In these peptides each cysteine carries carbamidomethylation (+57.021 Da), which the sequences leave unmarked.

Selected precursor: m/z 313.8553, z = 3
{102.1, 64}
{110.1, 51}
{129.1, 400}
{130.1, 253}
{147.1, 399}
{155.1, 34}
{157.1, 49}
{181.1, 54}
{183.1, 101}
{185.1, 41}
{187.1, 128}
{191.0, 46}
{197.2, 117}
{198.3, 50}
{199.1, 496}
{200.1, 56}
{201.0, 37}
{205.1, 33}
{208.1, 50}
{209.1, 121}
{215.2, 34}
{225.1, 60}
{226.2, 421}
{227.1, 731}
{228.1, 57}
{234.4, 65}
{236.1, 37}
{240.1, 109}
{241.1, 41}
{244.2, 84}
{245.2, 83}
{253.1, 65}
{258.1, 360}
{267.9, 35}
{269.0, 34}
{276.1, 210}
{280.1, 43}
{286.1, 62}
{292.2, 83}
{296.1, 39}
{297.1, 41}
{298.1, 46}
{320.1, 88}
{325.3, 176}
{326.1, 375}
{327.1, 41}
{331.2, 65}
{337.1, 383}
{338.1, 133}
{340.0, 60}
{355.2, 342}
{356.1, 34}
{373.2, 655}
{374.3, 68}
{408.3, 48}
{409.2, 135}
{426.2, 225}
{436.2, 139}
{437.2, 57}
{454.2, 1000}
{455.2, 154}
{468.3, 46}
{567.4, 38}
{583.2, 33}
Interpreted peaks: 129.1 = y1-H2O | 147.1 = y1 | 187.1 = y3++ | 208.1 = b2-H2O | 209.1 = b2-NH3 | 226.2 = b2 | 276.1 = y2 | 337.1 = b3-H2O | 355.2 = b3 | 373.2 = y3 | 374.3 = y3 isotope | 436.2 = b4-H2O | 454.2 = b4 | 455.2 = b4 isotope
Ranked matches: {"KPEVLPEK": "very strong"}
PTMs: none; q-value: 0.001; Source protein: Isoform 12 of Titin (TTN, Q8WZ42-12); Residues: 13345-13352; Taxon: Homo sapiens

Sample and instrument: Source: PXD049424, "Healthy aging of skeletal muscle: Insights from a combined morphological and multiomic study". Sample from Homo sapiens. Peptides were produced with trypsin as the protease. Setup: Orbitrap Fusion Lumos, HCD. The fragment scans are low resolution (about ±0.5 m/z).